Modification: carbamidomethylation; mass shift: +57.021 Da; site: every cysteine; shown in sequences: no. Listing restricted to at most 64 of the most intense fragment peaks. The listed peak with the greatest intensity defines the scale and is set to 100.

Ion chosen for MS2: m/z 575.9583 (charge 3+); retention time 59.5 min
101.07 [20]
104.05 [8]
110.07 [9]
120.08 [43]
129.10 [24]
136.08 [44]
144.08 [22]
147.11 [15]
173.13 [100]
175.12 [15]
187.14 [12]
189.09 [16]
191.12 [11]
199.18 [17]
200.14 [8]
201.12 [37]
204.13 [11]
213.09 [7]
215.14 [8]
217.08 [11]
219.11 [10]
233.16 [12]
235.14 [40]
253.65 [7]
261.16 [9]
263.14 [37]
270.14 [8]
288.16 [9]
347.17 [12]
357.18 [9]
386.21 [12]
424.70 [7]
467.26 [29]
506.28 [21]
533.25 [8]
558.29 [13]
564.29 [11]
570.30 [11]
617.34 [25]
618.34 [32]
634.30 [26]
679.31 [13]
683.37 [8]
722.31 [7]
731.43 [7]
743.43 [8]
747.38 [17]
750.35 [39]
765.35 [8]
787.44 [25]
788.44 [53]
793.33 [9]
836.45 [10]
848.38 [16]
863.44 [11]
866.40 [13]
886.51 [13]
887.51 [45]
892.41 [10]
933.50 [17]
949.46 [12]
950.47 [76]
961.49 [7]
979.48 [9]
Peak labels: y1 +R (175.12) | y4 +GPG (386.21) | y5 +M(+15.99) (533.25) | y6 +T (634.30) | y7 +L (747.38) | b8 (765.35) | b9 +T (866.40) | b10 +I (979.48) | y6-CH4SO (570.30) | b9-H2O (848.38) | b9-H2O(2+) (424.70) | immonium M (104.05) | immonium H (110.07)
Rank 1: DAHPGSTVTILTM(+15.99)GPGR
Reliability: 0.90
Matched intensity: 13%
Precursor neutral mass: 1724.853 Da
Residues whose order the peaks leave open: D1-V8, G14-G16
Another precursor seems to contribute: TVSIADFQNR, 2+, precursor 575.80. Ions: b2 (201.12) | b3 (288.16) | y4 (564.29) | y5 (679.31) | y6 (750.35) | y7 (863.44) | y8 (950.47)

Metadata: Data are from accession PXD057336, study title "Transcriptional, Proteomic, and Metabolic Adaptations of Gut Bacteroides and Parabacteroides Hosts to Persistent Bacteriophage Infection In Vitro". The study asks how gut Bacteroides and Parabacteroides hosts adapt to persistent phage infection (crAss-like and other phages), allowing phage and host to coexist. Four phage-host pairs were serially co-cultured with phage, or without phage as controls, for 5 days in FAB medium, with 4 biological replicates each. Cell pellets and culture supernatants were collected at mid-log phase on day 5 for proteomics. Digestion protease: trypsin. Acquired on Orbitrap Exploris 480 with HCD.